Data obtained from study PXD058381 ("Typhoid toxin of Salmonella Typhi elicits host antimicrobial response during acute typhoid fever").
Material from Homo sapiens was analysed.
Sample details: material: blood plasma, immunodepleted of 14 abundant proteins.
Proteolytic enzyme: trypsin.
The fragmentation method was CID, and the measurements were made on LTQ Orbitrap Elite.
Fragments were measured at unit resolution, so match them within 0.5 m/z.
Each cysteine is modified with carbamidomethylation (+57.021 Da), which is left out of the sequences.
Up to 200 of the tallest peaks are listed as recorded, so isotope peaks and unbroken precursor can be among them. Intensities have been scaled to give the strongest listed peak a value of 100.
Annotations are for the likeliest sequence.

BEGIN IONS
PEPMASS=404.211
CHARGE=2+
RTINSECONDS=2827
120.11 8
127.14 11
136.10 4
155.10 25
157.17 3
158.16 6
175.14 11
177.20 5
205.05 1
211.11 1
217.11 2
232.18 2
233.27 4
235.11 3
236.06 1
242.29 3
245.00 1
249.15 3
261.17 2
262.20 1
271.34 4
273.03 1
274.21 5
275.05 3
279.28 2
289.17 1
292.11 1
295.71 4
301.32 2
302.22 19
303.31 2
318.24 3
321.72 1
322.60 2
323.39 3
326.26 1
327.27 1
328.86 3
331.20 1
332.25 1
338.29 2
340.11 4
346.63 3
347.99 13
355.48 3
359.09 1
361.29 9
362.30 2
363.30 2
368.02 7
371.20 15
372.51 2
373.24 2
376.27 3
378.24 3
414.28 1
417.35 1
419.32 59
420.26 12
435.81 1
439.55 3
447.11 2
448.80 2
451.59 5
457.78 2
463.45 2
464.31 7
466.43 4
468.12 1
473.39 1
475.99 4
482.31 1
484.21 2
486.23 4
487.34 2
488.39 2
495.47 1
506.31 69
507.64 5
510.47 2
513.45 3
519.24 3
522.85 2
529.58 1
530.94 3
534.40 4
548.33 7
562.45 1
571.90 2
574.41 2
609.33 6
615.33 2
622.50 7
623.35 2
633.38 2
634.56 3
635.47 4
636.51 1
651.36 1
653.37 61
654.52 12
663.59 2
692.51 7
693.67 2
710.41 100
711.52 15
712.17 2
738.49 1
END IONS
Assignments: 175.14 is y1 | 419.32 is y3 | 506.31 is y4 | 653.37 is y5 | 710.41 is y6 | 155.10 is b2 | 302.22 is b3 | 486.23 is b5 | 633.38 is b6 | 157.17 is y1-H2O | 158.16 is y1-NH3 | 371.20 is b4-H2O | 615.33 is b6-H2O | 127.14 is a2 | 274.21 is a3 | 361.29 is a4 | 120.11 is immonium F | 420.26 is y3+i | 487.34 is b5+i | 654.52 is y5+i | 711.52 is y6+i
Best match: PGFSPFR (confident, 99%)
Bond coverage: 6 of 6
Protein: Kininogen-1 (KNG1, P01042)
Peptide ends: one end was not made by the enzyme
Order not shown by the fragments: none